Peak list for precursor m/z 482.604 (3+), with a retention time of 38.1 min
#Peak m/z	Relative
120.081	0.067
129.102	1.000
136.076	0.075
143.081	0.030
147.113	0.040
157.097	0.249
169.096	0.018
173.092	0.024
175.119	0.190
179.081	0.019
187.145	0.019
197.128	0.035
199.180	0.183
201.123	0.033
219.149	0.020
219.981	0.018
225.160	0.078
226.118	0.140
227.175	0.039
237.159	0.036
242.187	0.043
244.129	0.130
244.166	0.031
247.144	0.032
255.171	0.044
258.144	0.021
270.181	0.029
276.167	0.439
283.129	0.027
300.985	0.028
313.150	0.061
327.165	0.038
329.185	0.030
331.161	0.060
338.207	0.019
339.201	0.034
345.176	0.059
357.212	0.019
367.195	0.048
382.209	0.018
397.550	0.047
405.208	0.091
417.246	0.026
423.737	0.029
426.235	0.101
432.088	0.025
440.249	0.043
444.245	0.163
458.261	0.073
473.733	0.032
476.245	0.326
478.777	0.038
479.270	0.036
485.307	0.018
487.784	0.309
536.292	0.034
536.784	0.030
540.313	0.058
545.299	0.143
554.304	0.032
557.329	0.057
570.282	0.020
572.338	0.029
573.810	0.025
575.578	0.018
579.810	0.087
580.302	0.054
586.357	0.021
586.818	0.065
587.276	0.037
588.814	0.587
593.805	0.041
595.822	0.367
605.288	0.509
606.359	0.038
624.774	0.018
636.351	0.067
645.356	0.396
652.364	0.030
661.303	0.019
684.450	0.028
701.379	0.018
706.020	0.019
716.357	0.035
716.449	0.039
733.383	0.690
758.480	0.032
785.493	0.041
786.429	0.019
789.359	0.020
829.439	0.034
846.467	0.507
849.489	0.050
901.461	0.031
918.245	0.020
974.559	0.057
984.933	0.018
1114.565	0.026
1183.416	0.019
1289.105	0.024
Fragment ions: y1 175.119 | y2 276.167 | y3 405.208 | y4 476.245 | y5 605.288 | y6 733.383 | y6++ 367.195 | y7 846.467 | y7++ 423.737 | y8 974.559 | y8++ 487.784 | y9++ 545.299 | y10++ 588.814 | y11++ 645.356 | b1 157.097 | b2 270.181 | b3 357.212 | b11++ 636.351 | y5-H2O 587.276 | y6-NH3 716.357 | y7-NH3 829.439 | y8-H2O++ 478.777 | y8-NH3++ 479.270 | y9-H2O++ 536.292 | y9-NH3++ 536.784 | y10-H2O++ 579.810 | y10-NH3++ 580.302 | b3-H2O 339.201 | a1 129.102 | a2 242.187 | int. LS 201.123 | int. DK 244.129 | int. KE 258.144 | int. SDK-H2O 313.150 | int. KEA 329.185 | int. SDK 331.161 | int. LSDK 444.245 | int. DKLK 485.307
Candidate: [+43.0058]-LLSDKLKEAETR - 99%
Formula: C61H108N18O22; Theoretical neutral mass: 1444.7886 Da; Intensity explained: 71%; Bonds covered: 11 of 11; Protein match: Tropomyosin alpha-4 chain (TPM4, P67936); Residues: 191-202; Protein's organism: Homo sapiens

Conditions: The sample derives from Homo sapiens. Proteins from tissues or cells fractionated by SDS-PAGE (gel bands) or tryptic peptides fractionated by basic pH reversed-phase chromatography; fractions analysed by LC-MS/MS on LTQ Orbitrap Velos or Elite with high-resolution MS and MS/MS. Sample conditions: clinical group: histologically normal; time: adult; material: natural killer cells; extract: basic reversed-phase peptide fractionation; method: basic reversed-phase fractionation, LTQ Orbitrap Elite; fraction: 12. Cleavage enzyme: trypsin. Spectra were acquired by HCD fragmentation.